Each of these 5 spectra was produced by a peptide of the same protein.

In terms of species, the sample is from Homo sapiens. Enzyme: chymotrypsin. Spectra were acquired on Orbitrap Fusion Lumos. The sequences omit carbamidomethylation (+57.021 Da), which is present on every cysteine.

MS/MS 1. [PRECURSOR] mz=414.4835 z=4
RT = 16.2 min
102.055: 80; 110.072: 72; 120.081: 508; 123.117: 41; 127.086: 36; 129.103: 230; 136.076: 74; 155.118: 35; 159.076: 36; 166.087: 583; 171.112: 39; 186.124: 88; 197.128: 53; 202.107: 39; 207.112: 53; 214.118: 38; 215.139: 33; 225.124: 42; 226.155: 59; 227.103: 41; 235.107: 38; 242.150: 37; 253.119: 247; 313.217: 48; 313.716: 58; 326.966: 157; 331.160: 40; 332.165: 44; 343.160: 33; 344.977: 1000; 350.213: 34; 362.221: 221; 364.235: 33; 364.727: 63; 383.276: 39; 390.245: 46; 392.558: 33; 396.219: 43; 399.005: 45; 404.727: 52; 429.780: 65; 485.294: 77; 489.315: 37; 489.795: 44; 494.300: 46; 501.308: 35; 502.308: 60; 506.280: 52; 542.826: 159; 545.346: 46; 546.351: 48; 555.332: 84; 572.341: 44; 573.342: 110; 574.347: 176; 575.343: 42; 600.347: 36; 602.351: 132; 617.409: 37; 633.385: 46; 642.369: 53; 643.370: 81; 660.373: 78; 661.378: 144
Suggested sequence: NVEIDPEIQKVKSR
Chance of being right: 0.99
Not ruled out: none in contention
Marked peaks: 102.055 imm. E | 186.124 a2 | 214.118 b2 | 343.160 b3 | 362.221 y9+++ | 364.235 y6-H2O++ | 364.727 y6-NH3++ | 390.245 y3 | 429.780 y7++ | 485.294 y8-H2O++ | 489.315 y4 | 494.300 y8++ | 542.826 y9++ | 600.347 y10++ | 617.409 y5

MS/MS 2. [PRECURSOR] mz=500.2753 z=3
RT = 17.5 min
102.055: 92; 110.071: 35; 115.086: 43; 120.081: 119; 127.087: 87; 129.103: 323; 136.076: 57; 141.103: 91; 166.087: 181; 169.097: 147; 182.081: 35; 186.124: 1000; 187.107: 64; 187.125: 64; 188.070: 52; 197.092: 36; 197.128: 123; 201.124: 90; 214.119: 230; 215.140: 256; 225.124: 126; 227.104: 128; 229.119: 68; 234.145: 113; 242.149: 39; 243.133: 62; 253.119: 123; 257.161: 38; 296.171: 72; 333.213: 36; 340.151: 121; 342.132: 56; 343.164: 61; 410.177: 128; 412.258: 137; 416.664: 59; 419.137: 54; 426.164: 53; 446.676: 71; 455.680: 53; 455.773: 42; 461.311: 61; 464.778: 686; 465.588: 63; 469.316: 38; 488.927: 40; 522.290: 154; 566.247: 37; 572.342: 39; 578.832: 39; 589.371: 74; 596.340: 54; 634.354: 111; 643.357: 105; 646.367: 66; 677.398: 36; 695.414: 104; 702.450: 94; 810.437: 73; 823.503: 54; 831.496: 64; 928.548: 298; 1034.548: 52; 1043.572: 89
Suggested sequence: NVEIDPEIQKVKS
Chance of being right: 0.99
Not ruled out: none in contention
Marked peaks: 102.055 imm. E | 186.124 a2 | 197.092 b2-NH3 | 201.124 internal-VE-CO | 214.119 b2 | 215.140 internal-EI-CO | 225.124 internal-EI-H2O | 227.104 internal-PE | 229.119 internal-VE | 234.145 y2 | 242.149 internal-IQ | 243.133 internal-EI | 257.161 internal-QK | 333.213 y3 | 342.132 internal-DPE | 343.164 b3 | 455.773 y8-H2O++ | 461.311 y4 | 464.778 y8++ | 469.316 internal-IQKV | 522.290 y9++ | 572.342 y5-NH3 | 578.832 y10++ | 589.371 y5 | 596.340 internal-PEIQK | 634.354 y11-H2O++ | 643.357 y11++ | 695.414 internal-PEIQKV | 702.450 y6 | 831.496 y7 | 928.548 y8 | 1043.572 y9

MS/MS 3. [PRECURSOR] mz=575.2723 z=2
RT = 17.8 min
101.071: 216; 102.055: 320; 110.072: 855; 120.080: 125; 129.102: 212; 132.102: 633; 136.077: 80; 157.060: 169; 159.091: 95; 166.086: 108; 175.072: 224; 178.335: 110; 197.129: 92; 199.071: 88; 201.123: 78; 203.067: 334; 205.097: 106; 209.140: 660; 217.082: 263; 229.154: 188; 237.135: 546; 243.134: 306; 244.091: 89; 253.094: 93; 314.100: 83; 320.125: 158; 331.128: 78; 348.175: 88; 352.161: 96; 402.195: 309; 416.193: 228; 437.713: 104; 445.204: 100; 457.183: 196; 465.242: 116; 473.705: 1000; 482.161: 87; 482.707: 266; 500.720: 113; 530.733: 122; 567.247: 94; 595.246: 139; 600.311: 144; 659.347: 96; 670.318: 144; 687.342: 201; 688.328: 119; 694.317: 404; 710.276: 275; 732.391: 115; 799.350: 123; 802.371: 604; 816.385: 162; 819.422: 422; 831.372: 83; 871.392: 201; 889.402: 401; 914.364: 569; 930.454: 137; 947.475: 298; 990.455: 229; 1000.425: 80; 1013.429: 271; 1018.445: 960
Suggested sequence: SDQSRLDSEL
Chance of being right: 0.99
Not ruled out: none in contention
Marked peaks: 101.071 imm. Q | 102.055 imm. E | 132.102 y1 | 175.072 a2 | 203.067 b2 | 243.134 y2-H2O | 314.100 b3-NH3 | 331.128 b3 | 348.175 y3 | 445.204 b8++ | 465.242 y8-H2O++ | 500.720 b9-H2O++ | 659.347 a6 | 670.318 b6-NH3 | 687.342 b6 | 732.391 y6 | 802.371 b7 | 819.422 y7 | 871.392 b8-H2O | 889.402 b8 | 930.454 y8-NH3 | 947.475 y8 | 990.455 a9 | 1000.425 b9-H2O | 1018.445 b9

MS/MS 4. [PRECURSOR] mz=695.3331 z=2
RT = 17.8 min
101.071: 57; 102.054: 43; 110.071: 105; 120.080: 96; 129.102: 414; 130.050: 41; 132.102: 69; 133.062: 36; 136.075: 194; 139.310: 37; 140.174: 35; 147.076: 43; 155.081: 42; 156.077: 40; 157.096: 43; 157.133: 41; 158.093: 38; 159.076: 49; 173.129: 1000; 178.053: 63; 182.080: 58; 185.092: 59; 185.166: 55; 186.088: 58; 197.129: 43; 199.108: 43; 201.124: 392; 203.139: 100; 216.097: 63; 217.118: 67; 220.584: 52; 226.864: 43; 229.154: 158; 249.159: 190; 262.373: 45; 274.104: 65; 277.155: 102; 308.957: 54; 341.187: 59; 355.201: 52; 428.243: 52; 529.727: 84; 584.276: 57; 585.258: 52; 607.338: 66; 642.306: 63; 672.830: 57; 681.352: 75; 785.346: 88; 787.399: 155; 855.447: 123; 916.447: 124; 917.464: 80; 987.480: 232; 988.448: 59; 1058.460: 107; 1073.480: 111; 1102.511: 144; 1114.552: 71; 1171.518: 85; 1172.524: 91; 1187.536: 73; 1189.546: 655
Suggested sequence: SISDAEQRGENAL
Chance of being right: 0.99
Not ruled out: none in contention
Marked peaks: 101.071 imm. Q | 102.054 imm. E | 132.102 y1 | 158.093 internal-NA-CO | 173.129 a2 | 186.088 internal-NA | 201.124 b2 | 203.139 y2 | 274.104 internal-SDA | 585.258 b6-H2O | 787.399 y7 | 916.447 y8 | 987.480 y9 | 1073.480 b10 | 1102.511 y10 | 1171.518 y11-H2O | 1172.524 y11-NH3 | 1187.536 b11 | 1189.546 y11

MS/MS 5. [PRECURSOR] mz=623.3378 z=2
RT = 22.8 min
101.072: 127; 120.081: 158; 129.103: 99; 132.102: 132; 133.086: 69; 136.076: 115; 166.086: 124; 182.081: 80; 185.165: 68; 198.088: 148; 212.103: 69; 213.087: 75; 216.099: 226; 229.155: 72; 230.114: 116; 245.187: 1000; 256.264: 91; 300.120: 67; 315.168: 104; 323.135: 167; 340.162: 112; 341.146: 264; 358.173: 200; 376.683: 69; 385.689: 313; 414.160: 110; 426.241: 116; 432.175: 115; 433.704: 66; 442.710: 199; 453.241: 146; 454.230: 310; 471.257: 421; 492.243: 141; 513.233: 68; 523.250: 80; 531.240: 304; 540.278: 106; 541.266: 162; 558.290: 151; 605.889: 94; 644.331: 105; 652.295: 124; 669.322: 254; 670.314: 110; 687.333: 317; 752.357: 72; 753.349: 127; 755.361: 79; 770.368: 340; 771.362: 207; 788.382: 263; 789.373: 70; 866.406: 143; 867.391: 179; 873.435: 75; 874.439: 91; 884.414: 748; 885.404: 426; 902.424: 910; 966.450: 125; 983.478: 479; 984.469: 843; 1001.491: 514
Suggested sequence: QTQISETNVIL
Chance of being right: 0.99
Not ruled out: none in contention
Marked peaks: 101.072 a1 | 132.102 y1 | 198.088 internal-TN-H2O | 212.103 b2-H2O | 213.087 b2-NH3 | 216.099 internal-TN | 230.114 b2 | 245.187 y2 | 315.168 internal-TNV | 340.162 b3-H2O | 341.146 b3-NH3 | 358.173 b3 | 432.175 internal-SETN | 454.230 b4-NH3 | 471.257 b4 | 540.278 b5-H2O | 541.266 b5-NH3 | 558.290 b5 | 669.322 b6-H2O | 687.333 b6 | 770.368 b7-H2O | 771.362 b7-NH3 | 788.382 b7 | 884.414 b8-H2O | 885.404 b8-NH3 | 902.424 b8 | 983.478 b9-H2O | 984.469 b9-NH3 | 1001.491 b9

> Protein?
Keratin, type II cytoskeletal 1 (KRT1, P04264).

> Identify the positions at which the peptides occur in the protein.
NVEIDPEIQKVKS (166-178), NVEIDPEIQKVKSR (166-179), SDQSRLDSEL (247-256), QTQISETNVIL (327-337), SISDAEQRGENAL (425-437).

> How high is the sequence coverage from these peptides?
48 of 644 amino acid residues (7%).